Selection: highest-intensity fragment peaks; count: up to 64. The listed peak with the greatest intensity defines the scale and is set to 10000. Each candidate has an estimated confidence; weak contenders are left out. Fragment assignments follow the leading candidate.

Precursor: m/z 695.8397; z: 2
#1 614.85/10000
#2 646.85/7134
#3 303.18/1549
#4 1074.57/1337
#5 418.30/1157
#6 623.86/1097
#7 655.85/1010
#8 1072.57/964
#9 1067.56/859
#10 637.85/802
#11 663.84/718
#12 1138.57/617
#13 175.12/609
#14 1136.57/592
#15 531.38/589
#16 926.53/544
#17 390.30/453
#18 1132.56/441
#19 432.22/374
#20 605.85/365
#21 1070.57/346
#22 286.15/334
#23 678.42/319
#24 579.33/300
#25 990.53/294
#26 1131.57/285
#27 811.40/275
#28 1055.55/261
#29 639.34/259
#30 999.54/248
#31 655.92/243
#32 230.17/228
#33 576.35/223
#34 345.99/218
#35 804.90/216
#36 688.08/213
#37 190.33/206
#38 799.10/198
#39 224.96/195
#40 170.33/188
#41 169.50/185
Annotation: 175.12 y1+ +R | 303.18 y2+ +Q | 432.22 y3+ +E | 418.30 b1+ +(tmtpro)-L | 531.38 b2+ +L | 678.42 b3+ +M(ox) | 286.15 y2-NH3+ | 990.53 b6-H3PO4+ | 390.30 a1+ | 646.85 parent-H3PO4++ | 663.84 parent-CH4SO++
Candidate: (tmtpro)-LLM(ox)NS(ph)EQR
Match confidence: 99%
Modified residues: a TMTpro tag on the N-terminus, oxidation on M3 and phosphorylation on S5
Elemental formula: C48[13C]7H97N14[15N]2O21PS
Calculated monoisotopic mass: 1389.6648 Da
Precursor error: +0.0 ppm
Intensity explained: 37%
Bonds covered: 6 of 7
Source protein: Guided entry of tail-anchored proteins factor CAMLG (CAMLG, P49069)
Location: 36-43
Neutral mass: 1389.665 Da
Stretches of unproven order: N4-S5

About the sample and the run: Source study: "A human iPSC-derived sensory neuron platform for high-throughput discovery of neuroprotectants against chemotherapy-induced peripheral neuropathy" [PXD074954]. The sample was sourced from Homo sapiens. Conditions of this sample: run type: fraction series; extract: Fe-NTA phosphopeptide enrichment; fraction: 1. Enzymatic digestion was performed using trypsin. The peptide ions were fragmented by HCD; the mass spectrometer was Orbitrap Ascend.